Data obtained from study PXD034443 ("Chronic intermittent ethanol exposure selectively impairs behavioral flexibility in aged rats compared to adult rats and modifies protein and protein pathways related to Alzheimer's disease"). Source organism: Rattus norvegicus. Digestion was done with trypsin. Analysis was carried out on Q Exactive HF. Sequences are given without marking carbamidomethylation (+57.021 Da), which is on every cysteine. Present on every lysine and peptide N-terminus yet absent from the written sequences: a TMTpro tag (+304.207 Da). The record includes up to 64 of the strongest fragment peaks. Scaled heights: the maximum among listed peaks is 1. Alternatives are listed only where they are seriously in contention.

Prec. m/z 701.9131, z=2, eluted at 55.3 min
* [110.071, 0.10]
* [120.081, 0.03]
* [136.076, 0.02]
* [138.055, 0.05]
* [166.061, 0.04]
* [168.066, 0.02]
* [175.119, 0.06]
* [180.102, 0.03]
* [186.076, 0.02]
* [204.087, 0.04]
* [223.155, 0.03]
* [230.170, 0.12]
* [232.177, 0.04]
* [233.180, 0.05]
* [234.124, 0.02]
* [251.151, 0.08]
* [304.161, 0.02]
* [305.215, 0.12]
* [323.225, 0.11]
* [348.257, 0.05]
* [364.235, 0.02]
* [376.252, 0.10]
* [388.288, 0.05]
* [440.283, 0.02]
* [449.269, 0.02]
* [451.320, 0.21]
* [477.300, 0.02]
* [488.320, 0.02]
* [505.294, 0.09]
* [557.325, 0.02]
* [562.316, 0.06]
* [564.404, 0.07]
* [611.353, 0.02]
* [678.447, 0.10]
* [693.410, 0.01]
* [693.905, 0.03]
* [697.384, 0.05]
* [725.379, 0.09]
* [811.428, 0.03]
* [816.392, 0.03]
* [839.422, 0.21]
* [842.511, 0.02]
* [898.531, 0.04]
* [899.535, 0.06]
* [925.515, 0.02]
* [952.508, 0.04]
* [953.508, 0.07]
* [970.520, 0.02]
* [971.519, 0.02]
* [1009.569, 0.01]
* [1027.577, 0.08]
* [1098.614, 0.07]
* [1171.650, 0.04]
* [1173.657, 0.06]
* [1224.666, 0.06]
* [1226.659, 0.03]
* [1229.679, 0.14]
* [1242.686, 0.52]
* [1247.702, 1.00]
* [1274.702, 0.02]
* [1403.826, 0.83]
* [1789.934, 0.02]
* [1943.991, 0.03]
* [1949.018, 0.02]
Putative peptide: AEGYNLK, probability 99%
Mods: only the fixed ones | Calculated mass: 1401.8113 Da | Bonds covered: 6 of 6 | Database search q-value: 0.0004 | From protein: Serine/threonine-protein phosphatase 2A 55 kDa regulatory subunit B delta isoform (Ppp2r2d, P56932) | Protein positions: 137-143 | Species: Rattus norvegicus | Neutral mass: 1401.812 Da | Order not shown by the fragments: none
Fragment annotation: 451.320 [y1+] | 839.422 [b5+] | 305.215 [intact tag] | 678.447 [y3+] | 376.252 [b1+] | 725.379 [b4+] | 505.294 [b2+] | 1027.577 [y6+] | 564.404 [y2+] | 562.316 [b3+] | 348.257 [a1+] | 697.384 [a4+] | 952.508 [b6+] | 898.531 [y5+] | 811.428 [a5+] | 477.300 [a2+] | 136.076 [Imm-Y] | 1009.569 [y6-H2O+]